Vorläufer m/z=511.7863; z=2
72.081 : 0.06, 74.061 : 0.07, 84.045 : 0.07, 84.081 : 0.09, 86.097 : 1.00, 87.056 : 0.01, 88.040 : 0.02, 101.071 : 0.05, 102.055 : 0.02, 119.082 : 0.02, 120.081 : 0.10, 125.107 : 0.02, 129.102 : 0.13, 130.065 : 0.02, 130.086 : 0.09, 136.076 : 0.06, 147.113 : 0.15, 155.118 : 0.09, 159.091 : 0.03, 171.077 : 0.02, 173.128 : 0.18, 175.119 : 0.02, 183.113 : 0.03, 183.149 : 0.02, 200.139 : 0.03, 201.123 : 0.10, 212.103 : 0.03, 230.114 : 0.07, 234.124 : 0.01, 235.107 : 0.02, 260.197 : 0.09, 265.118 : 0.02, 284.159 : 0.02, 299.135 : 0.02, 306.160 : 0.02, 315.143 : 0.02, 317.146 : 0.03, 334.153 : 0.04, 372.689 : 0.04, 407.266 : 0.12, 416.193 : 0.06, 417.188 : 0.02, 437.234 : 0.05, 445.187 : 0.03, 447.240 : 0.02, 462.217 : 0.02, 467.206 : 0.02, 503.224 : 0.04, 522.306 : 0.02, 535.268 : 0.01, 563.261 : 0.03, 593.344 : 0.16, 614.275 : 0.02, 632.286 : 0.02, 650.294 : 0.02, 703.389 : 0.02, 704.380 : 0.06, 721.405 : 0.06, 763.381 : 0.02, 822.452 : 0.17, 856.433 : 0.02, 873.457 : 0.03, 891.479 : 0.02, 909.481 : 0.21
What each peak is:
* 147.113 = y(1) +K
* 260.197 = y(2) +L
* 407.266 = y(3) +F
* 593.344 = y(4) +W
* 721.405 = y(5) +Q
* 822.452 = y(6) +T
* 909.481 = y(7) +S
* 201.123 = b(2) +LS
* 763.381 = b(6)
* 129.102 = y(1)-18
* 130.086 = y(1)-17
* 704.380 = y(5)-17
* 891.479 = y(7)-18
* 183.113 = b(2)-18
* 284.159 = b(3)-18
* 173.128 = a(2)
* 212.103 = internal-TQ-18
* 230.114 = internal-TQ
* 299.135 = internal-STQ-18
* 306.160 = internal-WF-28
* 315.143 = internal-QW
* 317.146 = internal-STQ
* 334.153 = internal-WF
* 416.193 = internal-TQW
* 447.240 = internal-WFL
* 503.224 = internal-STQW
* 563.261 = internal-TQWF
* 74.061 = immonium T
* 84.045 = immonium Q-17
* 84.081 = immonium K-17
* 86.097 = immonium L/I
* 101.071 = immonium Q
* 120.081 = immonium F
* 159.091 = immonium W
Possible identities:
- LSTQWFLK, 99%
Modifications: none
Chemical formula: C50H75N11O12
Error: -1.6 ppm
Intensity explained: 81%
Backbone bonds with an ion: 7 of 7
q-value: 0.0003
From protein: Valine--tRNA ligase (valS, D8DWE9)
Taxon: Segatella baroniae

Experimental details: Sample species: Segatella baroniae B14. The sample: strain: B14; material: cells; medium: M2-B. Enzyme used for proteolysis: trypsin. Run on Q Exactive HF, fragmented with HCD.